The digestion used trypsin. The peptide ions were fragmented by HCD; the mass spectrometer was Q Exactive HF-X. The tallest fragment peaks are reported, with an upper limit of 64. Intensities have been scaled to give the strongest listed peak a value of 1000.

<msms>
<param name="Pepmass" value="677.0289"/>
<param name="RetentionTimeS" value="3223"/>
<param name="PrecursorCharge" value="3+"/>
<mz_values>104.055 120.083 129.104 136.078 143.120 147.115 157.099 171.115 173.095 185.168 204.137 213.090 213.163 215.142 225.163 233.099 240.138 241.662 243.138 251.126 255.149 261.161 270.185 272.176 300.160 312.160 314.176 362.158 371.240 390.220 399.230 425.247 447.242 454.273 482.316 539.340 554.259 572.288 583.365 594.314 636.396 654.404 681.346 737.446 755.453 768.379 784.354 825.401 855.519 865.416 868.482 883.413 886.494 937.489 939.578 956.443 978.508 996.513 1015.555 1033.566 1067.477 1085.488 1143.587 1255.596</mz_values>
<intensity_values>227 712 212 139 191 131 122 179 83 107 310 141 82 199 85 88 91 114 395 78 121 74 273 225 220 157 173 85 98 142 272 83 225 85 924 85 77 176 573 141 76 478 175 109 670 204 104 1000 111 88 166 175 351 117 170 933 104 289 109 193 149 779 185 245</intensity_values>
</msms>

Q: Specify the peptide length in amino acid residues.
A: 18 residues long.

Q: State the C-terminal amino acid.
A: Arginine, symbol R.

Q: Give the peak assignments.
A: 272.176: y2 +PR; 482.316: y4 +PI; 241.662: y4²⁺; 583.365: y5 +T; 654.404: y6 +A; 755.453: y7 +T; 886.494: y8 +M; 1033.566: y9 +F; 784.354: b7; 996.513: b9 +VL; 1143.587: b10 +F; 255.149: y2-NH3; 636.396: y6-H2O; 737.446: y7-H2O; 868.482: y8-H2O; 1015.555: y9-H2O; 240.138: b2-H2O; 554.259: b5-H2O; 865.416: b8-H2O; 978.508: b9-H2O; 173.095: internal TA; 185.168: internal VL-CO; 213.090: internal PD; 213.163: internal VL; 233.099: internal MT; 312.160: internal PDV; 425.247: internal PDVL; 104.055: Imm-M; 120.083: Imm-F

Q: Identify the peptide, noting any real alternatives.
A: EKGEQPDVLFMTATPIPR - 99%
Apparently also in the isolation window: VGIEMGSSFGWGK (2+), giving 147.115: y1; 157.099: b2; 204.137: y2; 270.185: b3; 390.220: y3; 399.230: b4; 447.242: y4; 594.314: y5; 681.346: y6; 768.379: y7; 825.401: y8; 956.443: y9; 1085.488: y10; 1255.596: y12